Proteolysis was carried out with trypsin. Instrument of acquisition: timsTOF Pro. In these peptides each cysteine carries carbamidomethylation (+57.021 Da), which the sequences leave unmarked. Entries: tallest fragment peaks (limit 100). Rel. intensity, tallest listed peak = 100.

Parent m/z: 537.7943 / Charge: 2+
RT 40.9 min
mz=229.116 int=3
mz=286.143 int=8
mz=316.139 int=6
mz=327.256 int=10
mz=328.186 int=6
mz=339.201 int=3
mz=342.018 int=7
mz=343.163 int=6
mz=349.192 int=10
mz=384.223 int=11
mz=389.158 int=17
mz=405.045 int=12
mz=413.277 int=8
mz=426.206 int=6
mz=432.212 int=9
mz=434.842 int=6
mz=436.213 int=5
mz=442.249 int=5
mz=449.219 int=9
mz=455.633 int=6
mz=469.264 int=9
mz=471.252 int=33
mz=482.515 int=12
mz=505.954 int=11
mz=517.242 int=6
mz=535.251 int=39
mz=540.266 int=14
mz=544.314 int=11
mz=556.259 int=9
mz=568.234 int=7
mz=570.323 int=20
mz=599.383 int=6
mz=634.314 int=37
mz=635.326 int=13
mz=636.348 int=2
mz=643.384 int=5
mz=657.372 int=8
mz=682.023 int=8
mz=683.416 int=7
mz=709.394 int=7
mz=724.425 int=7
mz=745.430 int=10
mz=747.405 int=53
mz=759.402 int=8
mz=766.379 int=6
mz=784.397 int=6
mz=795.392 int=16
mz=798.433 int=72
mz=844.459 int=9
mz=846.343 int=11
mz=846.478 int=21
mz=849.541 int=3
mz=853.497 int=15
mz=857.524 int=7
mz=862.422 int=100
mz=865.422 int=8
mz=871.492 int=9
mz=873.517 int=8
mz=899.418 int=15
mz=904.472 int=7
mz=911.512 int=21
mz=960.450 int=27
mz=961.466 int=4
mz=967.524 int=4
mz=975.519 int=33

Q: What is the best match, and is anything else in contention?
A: VLDLVSPM[Oxidation]GK
Estimated probability: 0.99

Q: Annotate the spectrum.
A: 328.186 = b(3)+; 384.223 = y(4)-CH4SO+; 471.252 = y(5)-CH4SO+; 517.242 = y(5)-H2O+; 535.251 = y(5)+; 570.323 = y(6)-CH4SO+; 634.314 = y(6)+; 724.425 = b(7)+; 747.405 = y(7)+; 798.433 = y(8)-CH4SO+; 862.422 = y(8)+; 911.512 = y(9)-CH4SO+; 975.519 = y(9)+

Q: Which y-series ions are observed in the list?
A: y5, y6, y7, y8 and y9.

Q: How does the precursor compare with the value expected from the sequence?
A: By calculation the m/z is 537.7968, which means an error of -4.7 ppm.

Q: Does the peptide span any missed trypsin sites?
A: It has none.